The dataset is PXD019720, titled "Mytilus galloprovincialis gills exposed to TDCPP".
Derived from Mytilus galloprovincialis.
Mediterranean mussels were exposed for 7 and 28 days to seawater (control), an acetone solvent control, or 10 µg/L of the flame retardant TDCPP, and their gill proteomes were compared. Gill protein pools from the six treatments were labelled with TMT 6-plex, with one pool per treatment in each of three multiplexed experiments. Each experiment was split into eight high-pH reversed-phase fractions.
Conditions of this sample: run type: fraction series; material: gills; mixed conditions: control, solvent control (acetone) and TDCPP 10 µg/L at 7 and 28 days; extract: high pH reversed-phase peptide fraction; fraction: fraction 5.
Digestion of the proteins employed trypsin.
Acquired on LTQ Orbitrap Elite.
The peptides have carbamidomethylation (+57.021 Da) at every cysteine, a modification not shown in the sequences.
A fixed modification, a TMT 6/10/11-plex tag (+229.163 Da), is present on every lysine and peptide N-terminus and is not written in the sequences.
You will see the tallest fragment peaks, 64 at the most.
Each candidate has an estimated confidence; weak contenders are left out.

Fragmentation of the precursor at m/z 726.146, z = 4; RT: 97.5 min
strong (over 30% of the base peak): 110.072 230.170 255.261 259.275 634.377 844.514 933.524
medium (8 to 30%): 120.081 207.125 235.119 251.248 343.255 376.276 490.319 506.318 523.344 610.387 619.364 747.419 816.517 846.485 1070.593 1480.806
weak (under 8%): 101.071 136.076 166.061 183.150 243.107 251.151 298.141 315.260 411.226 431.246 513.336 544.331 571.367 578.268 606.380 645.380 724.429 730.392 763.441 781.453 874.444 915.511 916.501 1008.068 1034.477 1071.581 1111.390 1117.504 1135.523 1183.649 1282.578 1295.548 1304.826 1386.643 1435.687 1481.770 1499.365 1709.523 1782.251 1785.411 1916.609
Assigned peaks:
- y1, 376.28
- y2, 490.32
- y3, 619.36
- y4, 747.42
- y5, 846.49
- y6, 933.52
- y11, 1480.81
- b1, 343.26
- b2, 506.32
- b3, 634.38
- b5, 844.51
- b14++, 916.50
- y4-NH3, 730.39
- y6-H2O, 915.51
- a1, 315.26
- a3, 606.38
- a5, 816.52
- internal PH-CO, 207.13
- internal PH, 235.12
- internal NQ, 243.11
- internal LH, 251.15
- internal PAE, 298.14
- internal PAEL, 411.23
- internal PHTNQ, 578.27
- immonium Q, 101.07
- immonium H, 110.07
- immonium Y, 136.08
- cleaved tag, 230.17
Match: IYQPLPHTNQPAELHSVQENK
Assignment confidence: 99%
PTMs: only the fixed ones
Backbone bonds with an ion: 12 of 20
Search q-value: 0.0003
Species: Mytilus galloprovincialis
Neutral mass: 2900.555 Da
Order not shown by the fragments: P4-L5, P6-Q10, P11-L14